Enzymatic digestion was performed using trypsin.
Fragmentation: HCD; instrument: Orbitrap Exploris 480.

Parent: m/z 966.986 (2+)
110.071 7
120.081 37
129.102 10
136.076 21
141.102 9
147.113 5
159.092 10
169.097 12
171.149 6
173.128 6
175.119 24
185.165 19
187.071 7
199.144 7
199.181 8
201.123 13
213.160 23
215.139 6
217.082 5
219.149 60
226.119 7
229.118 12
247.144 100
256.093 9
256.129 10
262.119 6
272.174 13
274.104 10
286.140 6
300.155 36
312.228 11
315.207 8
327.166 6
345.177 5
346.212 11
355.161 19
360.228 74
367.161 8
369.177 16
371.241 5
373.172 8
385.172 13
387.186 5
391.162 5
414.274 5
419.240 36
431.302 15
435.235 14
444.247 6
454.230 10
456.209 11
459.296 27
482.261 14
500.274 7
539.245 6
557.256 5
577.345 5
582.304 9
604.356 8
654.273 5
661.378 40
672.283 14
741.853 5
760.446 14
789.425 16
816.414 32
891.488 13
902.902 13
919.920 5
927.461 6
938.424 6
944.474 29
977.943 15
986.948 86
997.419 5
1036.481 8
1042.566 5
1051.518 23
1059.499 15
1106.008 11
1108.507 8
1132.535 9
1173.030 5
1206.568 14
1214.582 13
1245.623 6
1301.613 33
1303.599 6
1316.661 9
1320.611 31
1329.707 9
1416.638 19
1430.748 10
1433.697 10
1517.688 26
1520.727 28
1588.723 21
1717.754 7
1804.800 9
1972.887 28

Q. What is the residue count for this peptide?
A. Residues: 16.

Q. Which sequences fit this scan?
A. ADLISINFDQPHFYPR
How sure: 0.99

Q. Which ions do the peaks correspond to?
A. immonium H = 110.071, immonium F = 120.081, immonium Y = 136.076, y1 = 175.119, b2 = 187.071, y2 = 272.174, b3 = 300.155, y3 = 435.235, b5-H2O = 482.261, b5 = 500.274, y4 = 582.304, y6 = 816.414, y7 = 944.474, y8 = 1059.499, y9 = 1206.568, y10 = 1320.611, y11 = 1433.697, y12 = 1520.727
Probably co-isolated: FNELTSSLVDNTLEPVR (2+), giving b2 = 262.119, y3 = 371.241, b3 = 391.162, y12 = 1329.707, y13 = 1430.748